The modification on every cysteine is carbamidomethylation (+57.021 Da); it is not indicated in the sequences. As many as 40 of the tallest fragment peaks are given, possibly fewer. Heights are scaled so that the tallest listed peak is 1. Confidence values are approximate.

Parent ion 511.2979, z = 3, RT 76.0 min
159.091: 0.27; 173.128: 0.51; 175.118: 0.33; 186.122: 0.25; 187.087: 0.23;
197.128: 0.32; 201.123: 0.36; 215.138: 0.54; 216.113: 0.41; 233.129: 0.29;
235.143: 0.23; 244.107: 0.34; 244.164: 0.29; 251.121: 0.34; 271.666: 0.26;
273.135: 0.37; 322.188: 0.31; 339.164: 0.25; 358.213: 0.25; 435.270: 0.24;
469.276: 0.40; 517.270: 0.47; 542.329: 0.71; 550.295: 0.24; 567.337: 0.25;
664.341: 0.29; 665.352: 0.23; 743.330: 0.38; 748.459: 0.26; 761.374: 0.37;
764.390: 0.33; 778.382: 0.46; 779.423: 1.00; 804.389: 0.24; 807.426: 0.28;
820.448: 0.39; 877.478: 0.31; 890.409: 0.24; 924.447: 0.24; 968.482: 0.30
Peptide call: AVEVHEVLLPGLQK
Reliability: possible
Neutral mass: 1530.872 Da
Peak labels:
542.329  y5
764.390  b7
877.478  b8
271.666  y5²⁺
567.337  y10²⁺

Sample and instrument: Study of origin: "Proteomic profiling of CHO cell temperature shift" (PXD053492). Material from Cricetulus griseus was analysed. Sample conditions: strain: CHO-K1 (monoclonal antibody producing); material: cells; medium: SFM-II; treatment: temperature shift to 31 °C. The enzyme used for digestion was trypsin. The mass spectrometer used was Orbitrap Eclipse, with HCD as the fragmentation method.